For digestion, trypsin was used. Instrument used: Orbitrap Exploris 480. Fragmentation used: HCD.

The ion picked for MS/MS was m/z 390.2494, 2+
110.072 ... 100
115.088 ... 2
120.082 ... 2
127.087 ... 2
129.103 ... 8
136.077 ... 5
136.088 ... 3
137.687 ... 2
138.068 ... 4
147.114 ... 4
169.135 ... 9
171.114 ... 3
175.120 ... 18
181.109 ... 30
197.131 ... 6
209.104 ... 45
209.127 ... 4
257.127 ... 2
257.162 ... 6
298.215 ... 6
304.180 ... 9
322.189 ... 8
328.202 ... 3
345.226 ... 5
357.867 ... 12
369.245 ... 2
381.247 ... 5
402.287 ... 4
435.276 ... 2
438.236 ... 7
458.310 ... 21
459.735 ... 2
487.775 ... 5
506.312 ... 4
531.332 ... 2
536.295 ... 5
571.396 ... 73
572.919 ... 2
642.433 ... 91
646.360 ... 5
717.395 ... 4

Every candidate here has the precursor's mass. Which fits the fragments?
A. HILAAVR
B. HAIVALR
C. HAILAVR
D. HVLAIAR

Answer: C

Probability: 99%
Explained peaks: 110.072 -> imm. H; 171.114 -> internal-AV; 175.120 -> y1+; 181.109 -> a2+; 209.104 -> b2+; 257.162 -> y2-NH3+; 298.215 -> internal-AIL; 304.180 -> b3-H2O+; 322.189 -> b3+; 328.202 -> y3-NH3+; 345.226 -> y3+; 381.247 -> precursor-H2O++; 435.276 -> b4+; 458.310 -> y4+; 506.312 -> b5+; 571.396 -> y5+; 642.433 -> y6+